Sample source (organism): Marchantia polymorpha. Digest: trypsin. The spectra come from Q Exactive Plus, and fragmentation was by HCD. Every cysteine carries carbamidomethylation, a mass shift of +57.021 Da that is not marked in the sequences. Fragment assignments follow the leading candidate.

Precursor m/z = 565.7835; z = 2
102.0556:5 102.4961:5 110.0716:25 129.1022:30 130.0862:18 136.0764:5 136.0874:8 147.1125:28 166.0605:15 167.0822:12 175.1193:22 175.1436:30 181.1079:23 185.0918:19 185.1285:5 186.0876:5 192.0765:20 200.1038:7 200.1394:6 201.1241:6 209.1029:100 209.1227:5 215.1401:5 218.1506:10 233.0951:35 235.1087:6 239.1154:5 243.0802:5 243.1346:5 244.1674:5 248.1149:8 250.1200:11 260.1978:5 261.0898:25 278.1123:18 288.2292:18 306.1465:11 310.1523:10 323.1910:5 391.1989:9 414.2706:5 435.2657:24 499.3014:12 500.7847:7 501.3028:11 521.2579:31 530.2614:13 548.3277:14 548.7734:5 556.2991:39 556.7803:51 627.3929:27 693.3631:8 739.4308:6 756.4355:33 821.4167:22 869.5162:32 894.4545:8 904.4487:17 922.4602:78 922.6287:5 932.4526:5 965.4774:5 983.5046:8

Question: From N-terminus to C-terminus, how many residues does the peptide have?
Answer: Residues: 9.

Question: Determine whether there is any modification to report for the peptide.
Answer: Nope.

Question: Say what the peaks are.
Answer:
  175.1193 y1 +R
  435.2657 y3 +FI
  693.3631 y5 +EE
  821.4167 y6 +Q
  922.4602 y7 +T
  530.2614 y8++ +H
  209.1029 b2 +AH
  310.1523 b3 +T
  904.4487 y7-H2O
  521.2579 y8-H2O++
  181.1079 a2
  556.7803 parent-H2O++
  102.0556 imm. E
  110.0716 imm. H

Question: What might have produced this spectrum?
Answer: AHTQEEFIR
Estimated probability: 0.99
Further peaks fit a co-eluting peptide: EMLEGRPVAK (2+), giving y1 147.1125, y2 218.1506, b2 261.0898, y4 414.2706, y6 627.3929, y7 756.4355, y8 869.5162, b9 983.5046